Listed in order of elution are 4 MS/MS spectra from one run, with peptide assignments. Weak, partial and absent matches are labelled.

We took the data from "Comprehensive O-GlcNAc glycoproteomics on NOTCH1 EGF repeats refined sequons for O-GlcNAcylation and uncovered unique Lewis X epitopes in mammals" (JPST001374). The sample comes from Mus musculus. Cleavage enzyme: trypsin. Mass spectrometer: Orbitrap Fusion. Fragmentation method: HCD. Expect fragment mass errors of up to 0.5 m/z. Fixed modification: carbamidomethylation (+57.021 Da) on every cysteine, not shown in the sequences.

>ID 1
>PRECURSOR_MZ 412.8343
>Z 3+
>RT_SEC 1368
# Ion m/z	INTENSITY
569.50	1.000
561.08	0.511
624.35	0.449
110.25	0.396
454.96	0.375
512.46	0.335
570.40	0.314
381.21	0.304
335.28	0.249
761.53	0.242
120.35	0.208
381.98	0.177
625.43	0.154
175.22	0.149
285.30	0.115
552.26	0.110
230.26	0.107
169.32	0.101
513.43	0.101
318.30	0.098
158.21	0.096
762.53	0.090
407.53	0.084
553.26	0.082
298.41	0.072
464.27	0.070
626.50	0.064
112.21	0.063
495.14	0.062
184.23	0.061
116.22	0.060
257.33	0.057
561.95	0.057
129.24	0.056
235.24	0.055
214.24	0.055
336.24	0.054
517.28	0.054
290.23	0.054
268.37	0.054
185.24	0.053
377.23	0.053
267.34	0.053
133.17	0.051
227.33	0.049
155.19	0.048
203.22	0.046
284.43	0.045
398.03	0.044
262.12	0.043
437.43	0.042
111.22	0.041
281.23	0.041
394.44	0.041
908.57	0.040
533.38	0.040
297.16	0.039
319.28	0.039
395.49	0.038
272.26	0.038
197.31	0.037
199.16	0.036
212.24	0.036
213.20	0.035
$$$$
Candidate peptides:
  VNDFHCECR (almost certain)
Ion assignments:
* 569.50 = y8 2+
* 624.35 = y4
* 110.25 = H immonium
* 454.96 = y6 2+
* 512.46 = y7 2+
* 381.21 = y5 2+
* 335.28 = y2
* 761.53 = y5
* 120.35 = F immonium
* 625.43 = y4 isotope
* 175.22 = y1
* 318.30 = y2-NH3
* 158.21 = y1-NH3
* 762.53 = y5 isotope
* 464.27 = y3
* 214.24 = b2
* 908.57 = y6

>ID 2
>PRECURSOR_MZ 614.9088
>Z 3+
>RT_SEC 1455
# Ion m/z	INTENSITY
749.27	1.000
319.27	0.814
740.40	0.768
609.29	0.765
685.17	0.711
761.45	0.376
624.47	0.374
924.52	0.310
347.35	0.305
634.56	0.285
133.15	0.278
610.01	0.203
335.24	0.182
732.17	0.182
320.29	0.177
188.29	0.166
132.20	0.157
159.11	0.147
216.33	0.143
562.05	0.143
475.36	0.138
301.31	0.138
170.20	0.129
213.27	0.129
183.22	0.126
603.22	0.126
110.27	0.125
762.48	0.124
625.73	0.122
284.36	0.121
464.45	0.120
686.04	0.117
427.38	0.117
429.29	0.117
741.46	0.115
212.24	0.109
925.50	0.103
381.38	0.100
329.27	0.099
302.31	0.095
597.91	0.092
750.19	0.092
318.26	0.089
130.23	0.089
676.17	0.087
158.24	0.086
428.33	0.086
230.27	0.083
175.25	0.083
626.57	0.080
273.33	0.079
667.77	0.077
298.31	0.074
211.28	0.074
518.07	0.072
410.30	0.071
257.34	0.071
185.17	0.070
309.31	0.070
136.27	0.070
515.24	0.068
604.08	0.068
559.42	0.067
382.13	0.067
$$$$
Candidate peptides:
  CWQTNTQYHCECR (almost certain)
Ion assignments:
* 749.27 = y11 2+
* 319.27 = a2
* 609.29 = parent-H2O 3+
* 685.17 = y10 2+
* 761.45 = y5
* 624.47 = y4
* 924.52 = y6
* 347.35 = b2
* 634.56 = y9 2+
* 133.15 = a1
* 335.24 = y2
* 159.11 = W immonium
* 562.05 = y12 3+
* 475.36 = b3
* 110.27 = H immonium
* 762.48 = y5 isotope
* 464.45 = y3
* 925.50 = y6 isotope
* 381.38 = y5 2+
* 329.27 = b2-H2O
* 318.26 = y2-NH3
* 158.24 = y1-NH3
* 175.25 = y1
* 518.07 = y7-H2O 2+
* 136.27 = Y immonium
* 559.42 = b4-NH3

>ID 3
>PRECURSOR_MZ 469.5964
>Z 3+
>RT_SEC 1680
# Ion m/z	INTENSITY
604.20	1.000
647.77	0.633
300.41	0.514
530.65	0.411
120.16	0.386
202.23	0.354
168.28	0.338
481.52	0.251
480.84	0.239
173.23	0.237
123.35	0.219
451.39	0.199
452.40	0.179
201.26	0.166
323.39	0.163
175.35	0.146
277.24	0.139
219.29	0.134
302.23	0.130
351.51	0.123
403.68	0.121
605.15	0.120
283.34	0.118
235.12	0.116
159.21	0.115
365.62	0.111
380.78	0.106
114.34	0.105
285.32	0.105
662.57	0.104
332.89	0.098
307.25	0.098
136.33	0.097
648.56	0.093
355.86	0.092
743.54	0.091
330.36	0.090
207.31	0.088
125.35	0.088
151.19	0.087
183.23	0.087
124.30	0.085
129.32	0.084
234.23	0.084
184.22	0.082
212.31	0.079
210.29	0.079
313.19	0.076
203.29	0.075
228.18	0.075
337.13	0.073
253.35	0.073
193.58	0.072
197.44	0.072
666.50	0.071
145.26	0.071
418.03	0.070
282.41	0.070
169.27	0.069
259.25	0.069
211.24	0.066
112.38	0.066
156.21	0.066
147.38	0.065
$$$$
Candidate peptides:
  LSFVTVDSNLRR (more likely than not)
Ion assignments:
* 604.20 = y10 2+
* 647.77 = y11 2+
* 530.65 = y9 2+
* 120.16 = F immonium
* 480.84 = y8 2+
* 173.23 = a2
* 201.26 = b2
* 323.39 = y5 2+
* 175.35 = y1
* 380.78 = y6 2+
* 330.36 = b3-H2O
* 183.23 = b2-H2O

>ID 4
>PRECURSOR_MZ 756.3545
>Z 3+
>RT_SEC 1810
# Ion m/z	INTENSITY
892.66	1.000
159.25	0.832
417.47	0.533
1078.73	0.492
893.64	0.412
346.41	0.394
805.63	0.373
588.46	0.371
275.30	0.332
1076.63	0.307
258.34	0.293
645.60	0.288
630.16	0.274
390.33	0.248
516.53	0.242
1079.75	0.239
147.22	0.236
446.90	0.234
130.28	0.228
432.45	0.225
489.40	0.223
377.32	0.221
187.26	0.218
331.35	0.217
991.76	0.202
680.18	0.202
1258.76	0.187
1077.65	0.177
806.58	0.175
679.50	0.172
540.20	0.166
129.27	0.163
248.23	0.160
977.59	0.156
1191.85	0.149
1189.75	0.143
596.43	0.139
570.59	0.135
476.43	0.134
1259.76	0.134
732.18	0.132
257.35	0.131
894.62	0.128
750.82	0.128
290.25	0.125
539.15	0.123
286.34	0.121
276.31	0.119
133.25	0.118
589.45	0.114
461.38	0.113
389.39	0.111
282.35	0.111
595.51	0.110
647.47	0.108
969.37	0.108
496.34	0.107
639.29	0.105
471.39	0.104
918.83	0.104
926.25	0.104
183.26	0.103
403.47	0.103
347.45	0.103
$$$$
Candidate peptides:
  SGWTGVNCDVLSVSCEVAAQK (almost certain)
Ion assignments:
* 892.66 = y8
* 159.25 = W immonium
* 417.47 = y4
* 1078.73 = y10
* 893.64 = y8 isotope
* 346.41 = y3
* 805.63 = y7
* 588.46 = b6
* 275.30 = y2
* 1076.63 = b10
* 258.34 = y2-NH3
* 645.60 = y6
* 630.16 = b12-H2O 2+
* 516.53 = y5
* 1079.75 = y10 isotope
* 147.22 = y1
* 446.90 = y8 2+
* 130.28 = y1-NH3
* 432.45 = b4
* 489.40 = b5
* 331.35 = b3
* 991.76 = y9
* 1258.76 = b12-H2O
* 1077.65 = b10 isotope
* 806.58 = y7 isotope
* 679.50 = b13-H2O 2+
* 540.20 = y10 2+
* 129.27 = y1-H2O
* 977.59 = b9
* 1191.85 = y11
* 1189.75 = b11
* 596.43 = y11 2+
* 1259.76 = b12-H2O isotope
* 732.18 = b14 2+
* 257.35 = y2-H2O
* 750.82 = parent-H2O 3+
* 539.15 = b10 2+
* 589.45 = b6 isotope
* 461.38 = a5
* 595.51 = b11 2+
* 969.37 = y18 2+
* 471.39 = b5-H2O
* 918.83 = y17 2+
* 926.25 = b17 2+
* 403.47 = y7 2+